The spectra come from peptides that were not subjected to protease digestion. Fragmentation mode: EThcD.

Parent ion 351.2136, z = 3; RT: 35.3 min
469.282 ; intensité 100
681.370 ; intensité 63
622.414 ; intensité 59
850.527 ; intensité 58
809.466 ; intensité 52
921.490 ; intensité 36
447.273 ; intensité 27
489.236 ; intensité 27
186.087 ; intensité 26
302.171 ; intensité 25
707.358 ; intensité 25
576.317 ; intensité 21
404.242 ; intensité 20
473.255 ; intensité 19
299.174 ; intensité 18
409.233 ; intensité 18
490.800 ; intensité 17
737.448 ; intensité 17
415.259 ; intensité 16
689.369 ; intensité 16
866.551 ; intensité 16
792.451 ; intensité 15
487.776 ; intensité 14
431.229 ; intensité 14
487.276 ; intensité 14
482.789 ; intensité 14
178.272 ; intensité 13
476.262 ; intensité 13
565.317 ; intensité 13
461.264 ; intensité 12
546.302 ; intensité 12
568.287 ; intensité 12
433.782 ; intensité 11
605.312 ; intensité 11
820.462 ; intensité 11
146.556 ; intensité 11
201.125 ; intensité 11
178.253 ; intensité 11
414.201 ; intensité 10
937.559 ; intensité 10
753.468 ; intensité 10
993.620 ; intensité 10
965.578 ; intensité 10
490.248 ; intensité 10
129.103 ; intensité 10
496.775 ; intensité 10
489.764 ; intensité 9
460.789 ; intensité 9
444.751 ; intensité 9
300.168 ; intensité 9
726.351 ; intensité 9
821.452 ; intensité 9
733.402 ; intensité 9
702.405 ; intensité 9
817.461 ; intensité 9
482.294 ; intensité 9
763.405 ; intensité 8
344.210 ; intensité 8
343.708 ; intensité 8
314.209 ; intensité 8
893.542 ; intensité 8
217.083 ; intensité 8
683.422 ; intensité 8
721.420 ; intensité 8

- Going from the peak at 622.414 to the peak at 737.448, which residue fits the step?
  For a gap of 115.034, the match is aspartate (D), with residue mass 115.027.

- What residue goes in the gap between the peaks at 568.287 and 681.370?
  Difference 113.083, in line with leucine or isoleucine (L/I) (residue mass 113.084).

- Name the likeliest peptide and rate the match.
  ANLDHIKKL [99%]

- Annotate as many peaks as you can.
  b2	186.09
b3	299.17
b4	414.20
c4	431.23
y7^2	433.78
c8^2	469.28
y8-17^2	482.29
z8^2	482.79
y8^2	490.80
c5	568.29
z5	622.41
c6	681.37
z6	737.45
y6	753.47
b7	792.45
c7	809.47
z7	850.53
y7	866.55
c8	937.56
z8+1	965.58

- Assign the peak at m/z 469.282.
  m/z 469.282 is due to c8^2, that is, the first 8 residues (ANLDHIKK), charge 2+.

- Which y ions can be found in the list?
  y6, y7 and y8.